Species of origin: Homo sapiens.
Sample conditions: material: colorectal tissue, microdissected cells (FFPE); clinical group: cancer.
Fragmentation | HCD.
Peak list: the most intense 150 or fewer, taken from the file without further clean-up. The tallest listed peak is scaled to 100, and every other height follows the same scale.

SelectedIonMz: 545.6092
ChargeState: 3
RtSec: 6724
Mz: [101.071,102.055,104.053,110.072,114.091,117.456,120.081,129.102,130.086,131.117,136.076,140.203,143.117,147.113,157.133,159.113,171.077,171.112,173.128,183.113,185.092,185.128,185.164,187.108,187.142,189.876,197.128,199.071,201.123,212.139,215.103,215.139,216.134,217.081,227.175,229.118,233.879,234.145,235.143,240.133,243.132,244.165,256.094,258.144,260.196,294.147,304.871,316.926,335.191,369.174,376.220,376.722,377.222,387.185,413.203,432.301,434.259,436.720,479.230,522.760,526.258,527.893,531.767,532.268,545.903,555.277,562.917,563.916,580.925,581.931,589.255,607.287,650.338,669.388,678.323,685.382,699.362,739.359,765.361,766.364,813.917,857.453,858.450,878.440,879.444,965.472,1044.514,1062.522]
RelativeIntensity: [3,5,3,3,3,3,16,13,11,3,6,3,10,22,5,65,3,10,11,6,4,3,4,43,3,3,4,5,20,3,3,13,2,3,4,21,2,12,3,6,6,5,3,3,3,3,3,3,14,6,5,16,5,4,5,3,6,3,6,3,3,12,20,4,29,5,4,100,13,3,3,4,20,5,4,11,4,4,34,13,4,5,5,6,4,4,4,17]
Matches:
* SVLGSEPSLDSEVTSK (99%)
Mods: none
Error: +0.7 ppm
Matched intensity: 43%
Bonds covered: 10 of 15
From protein: Dipeptidyl peptidase 3 (DPP3, Q9NY33)
Residues: 218-233
Ion assignments: 102.06 imm(E), 129.10 y1-H2O, 130.09 y1-NH3, 147.11 y1, 159.11 a2, 187.11 b2, 216.13 y2-H2O, 234.15 y2, 240.13 int. LGS-H2O, 258.14 int. LGS, 335.19 y3, 387.19 int. LGSE, 413.20 int. PSLD, 434.26 y4, 522.76 y10-H2O++, 531.77 y10++, 532.27 y10++ iso1, 555.28 b6-H2O, 650.34 y6, 739.36 b8-H2O, 765.36 y7, 766.36 y7 iso1, 878.44 y8, 879.44 y8 iso1, 965.47 y9, 1044.51 y10-H2O, 1062.52 y10